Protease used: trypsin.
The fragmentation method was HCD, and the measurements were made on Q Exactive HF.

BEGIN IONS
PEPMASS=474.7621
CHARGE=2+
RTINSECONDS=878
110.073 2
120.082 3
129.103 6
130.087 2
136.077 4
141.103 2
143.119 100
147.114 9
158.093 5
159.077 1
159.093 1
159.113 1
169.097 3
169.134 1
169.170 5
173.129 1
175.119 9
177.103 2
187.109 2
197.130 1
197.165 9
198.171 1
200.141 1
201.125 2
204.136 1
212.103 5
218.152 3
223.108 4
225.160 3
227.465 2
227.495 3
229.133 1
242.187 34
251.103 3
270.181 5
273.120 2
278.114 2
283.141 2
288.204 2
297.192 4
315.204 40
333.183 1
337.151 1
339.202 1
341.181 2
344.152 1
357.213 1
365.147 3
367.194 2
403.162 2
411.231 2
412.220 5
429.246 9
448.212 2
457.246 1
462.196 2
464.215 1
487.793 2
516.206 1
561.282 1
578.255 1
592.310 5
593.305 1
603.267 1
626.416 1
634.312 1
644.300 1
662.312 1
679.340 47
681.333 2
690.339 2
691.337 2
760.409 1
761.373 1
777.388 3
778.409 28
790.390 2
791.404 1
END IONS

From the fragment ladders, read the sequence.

Precursor record: m/z 474.7621 | charge 2+ | neutral mass 947.510 Da.

Reading the y ions from the C-terminus, with water plus a proton (19.018) as the start:
y1 147.114: +128.096 = K
y2 218.152: +71.038 = A
y3 315.204: +97.052 = P
y4 429.246: +114.042 = N
y5 592.310: +163.064 = Y
y6 679.340: +87.030 = S
y7 778.409: +99.069 = V
Step from the final y ion to the whole peptide (MH+): 170.11 = L/I with the terminal +57.02

From a start of one proton (1.007), the b ions read from the N-terminal end:
b2 270.181: +269.174 = a gap that fits L/I + R (order open)
b3 357.213: +87.032 = S
b5 634.312: +277.099 = a gap that fits N + Y (order open)
Subtract the last b ion from the whole peptide (MH+, less water): 296.19 = a gap (residues unknown)

The match is [Carbamidomethyl]-IVSYNPAK (calculated mass 947.508 Da). Caveat: nothing in these steps tells L from I.

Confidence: 0.90
Ion assignments:
143.119 → a1
679.340 → y6
315.204 → y3
242.187 → a2
778.409 → y7
429.246 → y4
147.114 → y1
129.103 → y1-18
212.103 → internal NP
270.181 → b2
412.220 → y4-17
592.310 → y5
136.077 → Y immonium
223.108 → internal SY-28
297.192 → y3-18
218.152 → y2
365.147 → internal SYN
251.103 → internal SY
169.097 → internal PA
278.114 → internal YN
283.141 → internal NPA
130.087 → y1-17
141.103 → internal PA-28
187.109 → internal VS
462.196 → internal SYNP
201.125 → y2-17
634.312 → b5
761.373 → y7-17
339.202 → b3-18
662.312 → y6-17
357.213 → b3
760.409 → y7-18
159.113 → internal VS-28
200.141 → y2-18
464.215 → internal VSYN